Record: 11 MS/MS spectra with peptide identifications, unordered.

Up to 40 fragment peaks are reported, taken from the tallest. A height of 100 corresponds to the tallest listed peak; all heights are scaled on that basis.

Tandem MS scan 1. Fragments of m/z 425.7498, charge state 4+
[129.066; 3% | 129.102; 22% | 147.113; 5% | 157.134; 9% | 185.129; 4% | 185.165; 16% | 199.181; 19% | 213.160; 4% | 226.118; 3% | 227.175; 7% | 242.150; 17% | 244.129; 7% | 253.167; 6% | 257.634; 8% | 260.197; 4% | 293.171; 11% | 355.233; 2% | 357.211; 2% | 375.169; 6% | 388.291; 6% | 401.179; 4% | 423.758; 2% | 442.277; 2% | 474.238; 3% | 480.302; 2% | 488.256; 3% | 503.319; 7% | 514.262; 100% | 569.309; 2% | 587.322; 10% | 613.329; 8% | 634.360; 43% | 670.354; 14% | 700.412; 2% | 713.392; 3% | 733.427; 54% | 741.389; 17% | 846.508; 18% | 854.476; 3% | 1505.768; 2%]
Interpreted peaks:
514.262 b4
733.427 y6
634.360 y5
129.102 y1-H2O
199.181 internal II-CO
846.508 y7
741.389 b7
242.150 internal GAI
185.165 internal IV-CO
670.354 b6
157.134 internal AI-CO
257.634 b4++
613.329 b5
227.175 internal II
503.319 y4
244.129 internal DK
253.167 b2-NH3
375.169 internal MDK
388.291 y3
147.113 y1
213.160 internal IV
401.179 internal RED
185.129 internal AI
260.197 y2
488.256 internal MDKI
129.066 internal GA
713.392 a7
854.476 b8
474.238 internal VMDK
355.233 internal GAII
423.758 y7++
480.302 y8++
357.211 internal DKI
Top candidate: IREDVGAIIVMDKIK
Posterior probability: 99%
Competing matches: n/a

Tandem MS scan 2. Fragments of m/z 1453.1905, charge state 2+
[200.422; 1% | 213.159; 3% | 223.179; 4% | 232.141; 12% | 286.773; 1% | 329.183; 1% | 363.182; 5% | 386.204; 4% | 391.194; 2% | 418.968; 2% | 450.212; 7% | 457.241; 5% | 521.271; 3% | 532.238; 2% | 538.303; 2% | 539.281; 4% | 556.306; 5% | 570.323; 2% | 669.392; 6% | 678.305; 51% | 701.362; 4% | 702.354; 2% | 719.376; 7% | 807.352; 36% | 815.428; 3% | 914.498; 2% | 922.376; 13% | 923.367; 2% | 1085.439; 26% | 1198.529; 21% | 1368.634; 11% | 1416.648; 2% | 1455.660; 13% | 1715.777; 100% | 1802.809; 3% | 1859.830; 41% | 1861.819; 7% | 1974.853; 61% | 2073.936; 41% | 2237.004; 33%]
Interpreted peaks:
1715.777 y15
1974.853 y18
678.305 y6
1859.830 y17
2073.936 y19
807.352 y7
2237.004 y20
1085.439 y9
1198.529 y10
922.376 y8
1455.660 y13
232.141 y2
1368.634 y12
450.212 y4
669.392 b7
556.306 b6
363.182 y3
539.281 b6-NH3
386.204 internal GTNL
1802.809 y16
815.428 b8-NH3
213.159 b2
538.303 b6-H2O
914.498 b9-NH3
329.183 internal TNL
Top candidate: IVAGTNLYVDGSPYSGLLYDEPMSMGR
Posterior probability: 99%
Competing matches: n/a

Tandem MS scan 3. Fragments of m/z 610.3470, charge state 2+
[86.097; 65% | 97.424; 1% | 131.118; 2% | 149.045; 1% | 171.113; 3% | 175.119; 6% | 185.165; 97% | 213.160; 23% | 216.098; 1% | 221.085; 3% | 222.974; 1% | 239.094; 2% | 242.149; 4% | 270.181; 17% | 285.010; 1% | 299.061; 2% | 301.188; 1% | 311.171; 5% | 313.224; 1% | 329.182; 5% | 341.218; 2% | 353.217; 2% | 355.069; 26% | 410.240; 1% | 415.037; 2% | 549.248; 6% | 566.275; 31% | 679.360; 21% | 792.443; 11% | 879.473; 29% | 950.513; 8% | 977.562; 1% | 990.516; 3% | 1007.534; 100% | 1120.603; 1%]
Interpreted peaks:
1007.534 y9
185.165 a2
86.097 L/I immonium
566.275 y4
879.473 y7
213.160 b2
679.360 y5
270.181 b3
792.443 y6
950.513 y8
549.248 y4-NH3
175.119 y1
329.182 internal IGAS
242.149 internal IGA
990.516 y9-NH3
171.113 internal IG
341.218 b4
313.224 a4
410.240 b5-H2O
216.098 internal GAS
Top candidate: VIGASILPYMR
Posterior probability: 99%
Competing matches: n/a

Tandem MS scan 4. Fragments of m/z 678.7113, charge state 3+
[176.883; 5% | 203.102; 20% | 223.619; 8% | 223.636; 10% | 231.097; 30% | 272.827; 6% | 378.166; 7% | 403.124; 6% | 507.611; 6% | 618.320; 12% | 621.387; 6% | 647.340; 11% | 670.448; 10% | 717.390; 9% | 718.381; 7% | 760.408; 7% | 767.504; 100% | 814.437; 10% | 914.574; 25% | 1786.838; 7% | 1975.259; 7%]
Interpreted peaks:
767.504 y7
231.097 b2
914.574 y8
203.102 a2
647.340 b6
670.448 y6
378.166 b3
Top candidate: TEFVAVIDSSAFPPLSIIK
Posterior probability: 90%
Competing matches: n/a

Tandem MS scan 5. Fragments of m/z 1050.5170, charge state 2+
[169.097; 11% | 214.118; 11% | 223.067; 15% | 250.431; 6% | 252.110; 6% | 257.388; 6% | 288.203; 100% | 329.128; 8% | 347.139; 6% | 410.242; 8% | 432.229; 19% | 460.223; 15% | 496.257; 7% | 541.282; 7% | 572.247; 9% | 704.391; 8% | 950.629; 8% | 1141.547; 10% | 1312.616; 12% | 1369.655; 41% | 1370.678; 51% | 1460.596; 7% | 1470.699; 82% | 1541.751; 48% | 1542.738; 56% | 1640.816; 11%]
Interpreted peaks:
288.203 y2
1470.699 y14
1541.751 y15
1369.655 y13
432.229 a5
460.223 b5
1312.616 y12
1640.816 y16
329.128 b4-H2O
704.391 y6
541.282 b6-H2O
347.139 b4
Top candidate: MGGTLVATGATTGYDSTIDLR
Posterior probability: 90%
Competing matches: n/a

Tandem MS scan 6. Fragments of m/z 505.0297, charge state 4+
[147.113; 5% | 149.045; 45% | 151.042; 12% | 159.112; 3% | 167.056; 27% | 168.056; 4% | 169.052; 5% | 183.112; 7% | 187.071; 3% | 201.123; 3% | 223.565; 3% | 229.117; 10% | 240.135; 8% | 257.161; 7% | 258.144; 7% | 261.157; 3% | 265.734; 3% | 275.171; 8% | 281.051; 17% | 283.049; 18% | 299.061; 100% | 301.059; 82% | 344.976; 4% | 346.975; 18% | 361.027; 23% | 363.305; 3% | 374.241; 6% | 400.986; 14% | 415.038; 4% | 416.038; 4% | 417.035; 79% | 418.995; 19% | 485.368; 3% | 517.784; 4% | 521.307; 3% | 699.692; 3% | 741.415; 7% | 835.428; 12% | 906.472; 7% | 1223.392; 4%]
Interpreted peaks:
835.428 y8
229.117 b2
275.171 y2
741.415 b7
257.161 y2-H2O
906.472 y9
258.144 y2-NH3
374.241 y3
147.113 y1
517.784 y10++
201.123 a2
261.157 y4++
521.307 y4
Top candidate: LDALKAEIEKAGGEAFVQK
Posterior probability: 90%
Competing matches: n/a

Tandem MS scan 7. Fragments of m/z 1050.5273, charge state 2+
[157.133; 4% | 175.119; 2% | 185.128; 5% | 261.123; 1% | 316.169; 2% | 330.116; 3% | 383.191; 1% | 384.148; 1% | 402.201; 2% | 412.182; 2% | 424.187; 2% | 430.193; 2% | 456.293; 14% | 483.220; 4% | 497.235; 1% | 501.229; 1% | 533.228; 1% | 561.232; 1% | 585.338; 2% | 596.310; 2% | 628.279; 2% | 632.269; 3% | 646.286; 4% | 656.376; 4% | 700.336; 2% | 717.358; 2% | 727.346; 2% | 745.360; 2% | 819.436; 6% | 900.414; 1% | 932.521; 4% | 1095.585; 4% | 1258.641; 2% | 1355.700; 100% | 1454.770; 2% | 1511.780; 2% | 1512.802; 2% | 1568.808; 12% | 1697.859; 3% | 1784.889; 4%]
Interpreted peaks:
1355.700 y11
456.293 y4
1568.808 y14
819.436 y7
185.128 b2
932.521 y8
656.376 y6
1784.889 y16
646.286 b7
157.133 a2
1095.585 y9
1697.859 y15
175.119 y1
628.279 b7-H2O
1511.780 y13
727.346 b8-H2O
585.338 y5
717.358 a8
316.169 b3
424.187 internal PYY
1258.641 y10
745.360 b8
700.336 internal PYYLY
1454.770 y12
261.123 internal PY
Top candidate: AIMSEGGVPYYLYAEPAIR
Posterior probability: 99%
Competing matches: n/a

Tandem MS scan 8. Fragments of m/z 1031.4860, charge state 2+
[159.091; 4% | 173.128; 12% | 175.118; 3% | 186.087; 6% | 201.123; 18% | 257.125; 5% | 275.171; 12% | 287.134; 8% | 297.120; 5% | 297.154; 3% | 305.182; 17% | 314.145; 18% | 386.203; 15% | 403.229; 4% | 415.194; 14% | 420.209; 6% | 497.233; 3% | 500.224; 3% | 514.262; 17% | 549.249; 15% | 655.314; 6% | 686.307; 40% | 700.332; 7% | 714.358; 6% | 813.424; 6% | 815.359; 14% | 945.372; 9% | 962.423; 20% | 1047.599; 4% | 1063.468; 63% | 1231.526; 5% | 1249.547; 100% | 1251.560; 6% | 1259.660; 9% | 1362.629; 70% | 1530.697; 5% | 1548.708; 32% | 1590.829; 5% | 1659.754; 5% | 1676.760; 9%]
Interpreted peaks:
1249.547 y10
1362.629 y11
1063.468 y9
686.307 y6
1548.708 y12
962.423 y8
201.123 b2
314.145 internal GQQ
305.182 y3
514.262 b5
386.203 b4
549.249 y5
815.359 y7
415.194 internal TGQQ
173.128 a2
1676.760 y13
287.134 internal TGQ
186.087 internal GQ
420.209 y4
813.424 b7
257.125 internal QQ
1530.697 y12-H2O
1659.754 y13-NH3
1231.526 y10-H2O
159.091 W immonium
500.224 internal GQQW
497.233 b5-NH3
Top candidate: VTGQQWLWTFEHEDGTK
Posterior probability: 99%
Competing matches: n/a

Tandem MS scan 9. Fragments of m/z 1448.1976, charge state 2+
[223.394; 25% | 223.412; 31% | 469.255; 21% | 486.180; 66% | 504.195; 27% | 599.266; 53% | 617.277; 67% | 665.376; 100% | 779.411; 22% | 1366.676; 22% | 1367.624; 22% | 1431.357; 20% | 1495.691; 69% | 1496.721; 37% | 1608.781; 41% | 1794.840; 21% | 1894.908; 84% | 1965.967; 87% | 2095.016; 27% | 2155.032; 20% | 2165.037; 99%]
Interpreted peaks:
665.376 y5
1965.967 y17
1894.908 y16
1495.691 y12
617.277 b6
486.180 b5-H2O
599.266 b6-H2O
1608.781 y13
504.195 b5
2095.016 y18
1366.676 y11
779.411 y6
469.255 y3
Top candidate: SEDTAILAEATNAIETDEELNPVFFR
Posterior probability: 90%
Competing matches: n/a

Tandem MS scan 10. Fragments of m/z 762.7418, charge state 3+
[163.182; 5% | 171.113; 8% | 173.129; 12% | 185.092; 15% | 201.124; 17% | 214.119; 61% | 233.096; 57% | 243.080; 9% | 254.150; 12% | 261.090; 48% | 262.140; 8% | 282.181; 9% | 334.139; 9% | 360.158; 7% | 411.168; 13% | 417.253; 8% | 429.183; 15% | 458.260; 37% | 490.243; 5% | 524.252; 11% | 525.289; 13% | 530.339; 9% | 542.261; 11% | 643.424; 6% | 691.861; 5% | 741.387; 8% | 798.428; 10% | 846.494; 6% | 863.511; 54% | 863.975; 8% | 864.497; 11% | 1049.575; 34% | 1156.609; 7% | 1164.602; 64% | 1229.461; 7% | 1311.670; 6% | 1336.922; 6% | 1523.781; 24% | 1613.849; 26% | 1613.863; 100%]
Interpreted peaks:
1613.863 y15
233.096 a2
261.090 b2
458.260 y4
429.183 b4-H2O
254.150 internal PGV
542.261 b5-H2O
798.428 y15-H2O++
243.080 b2-H2O
863.975 y16++
262.140 y2
360.158 b3
Top candidate: EMVSILPGVTADDIMKKPVDK
Posterior probability: 90%
Competing matches: n/a

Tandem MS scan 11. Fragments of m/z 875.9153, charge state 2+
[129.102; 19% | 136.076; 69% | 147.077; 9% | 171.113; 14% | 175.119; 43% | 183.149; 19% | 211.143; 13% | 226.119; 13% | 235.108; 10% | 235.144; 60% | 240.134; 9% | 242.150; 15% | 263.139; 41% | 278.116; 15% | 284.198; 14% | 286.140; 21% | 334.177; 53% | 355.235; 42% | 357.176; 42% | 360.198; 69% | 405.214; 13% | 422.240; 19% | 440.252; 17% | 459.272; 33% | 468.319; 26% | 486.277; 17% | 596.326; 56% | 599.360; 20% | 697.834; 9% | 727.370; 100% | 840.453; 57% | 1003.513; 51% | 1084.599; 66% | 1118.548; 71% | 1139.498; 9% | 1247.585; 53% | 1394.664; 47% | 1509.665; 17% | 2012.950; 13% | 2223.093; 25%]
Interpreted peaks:
727.370 y6
1118.548 y9
360.198 y3
136.076 Y immonium
840.453 y7
596.326 y5
1247.585 y10
1003.513 y8
1394.664 y11
175.119 y1
357.176 b4
459.272 y4
286.140 internal GLD
1509.665 y12
242.150 b3
171.113 internal GL
697.834 y11++
Top candidate: AGLDFEDYIMHVGQR
Posterior probability: 99%
Competing matches: n/a

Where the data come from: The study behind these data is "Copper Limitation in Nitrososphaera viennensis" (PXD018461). The sample was taken from Nitrososphaera viennensis EN76. The study examines how the soil ammonia-oxidizing archaeon Nitrososphaera viennensis responds to copper limitation induced by the chelator TETA. Transcriptomics compared copper-limited and copper-replete cultures. Proteomics covered only two copper-limited cultures harvested on day 13, with no control proteomes. The digest was prepared with trypsin. Note that the instrument was Q Exactive Plus. Where isotope peaks gave a fragment's charge, it was converted to its singly charged m/z.